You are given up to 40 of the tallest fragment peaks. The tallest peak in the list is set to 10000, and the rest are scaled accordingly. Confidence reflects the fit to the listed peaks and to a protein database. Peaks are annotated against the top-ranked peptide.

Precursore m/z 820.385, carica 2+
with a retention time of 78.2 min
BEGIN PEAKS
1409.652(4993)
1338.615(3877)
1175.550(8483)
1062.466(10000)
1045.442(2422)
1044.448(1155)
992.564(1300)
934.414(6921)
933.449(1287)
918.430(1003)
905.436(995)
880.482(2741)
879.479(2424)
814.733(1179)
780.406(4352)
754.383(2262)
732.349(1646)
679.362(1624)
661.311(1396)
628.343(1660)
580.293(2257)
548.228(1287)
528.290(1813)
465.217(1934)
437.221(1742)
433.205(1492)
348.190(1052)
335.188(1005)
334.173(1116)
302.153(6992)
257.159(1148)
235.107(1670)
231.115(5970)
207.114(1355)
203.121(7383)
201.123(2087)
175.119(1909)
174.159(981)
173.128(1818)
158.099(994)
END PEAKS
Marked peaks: {"y1": 175.119, "a2": 203.121, "int(AY-CO)": 207.114, "b2": 231.115, "int(AY)": 235.107, "b3": 302.153, "int(VAY)": 334.173, "int(AYL)": 348.190, "y3": 433.205, "a4": 437.221, "b4": 465.217, "y4": 548.228, "y5": 661.311, "y6": 732.349, "y8": 934.414, "y9-H2O": 1044.448, "y9-NH3": 1045.442, "y9": 1062.466, "y10": 1175.550, "y11": 1338.615, "y12": 1409.652}
First choice: MVAYLQDSALDEER (99%)
Modifications: none
Calculated mass: 1638.7559 Da
Share of listed intensity explained: 69%
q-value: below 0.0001
Order not fixed by the main ion series: M1-V2, D7-S8

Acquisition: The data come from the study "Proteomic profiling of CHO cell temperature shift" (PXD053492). Taxon: Cricetulus griseus. Sample conditions: strain: CHO-K1 (monoclonal antibody producing); material: cells; medium: SFM-II; treatment: temperature shift to 31 °C. For digestion, trypsin was used. Run on Orbitrap Eclipse, fragmented with HCD.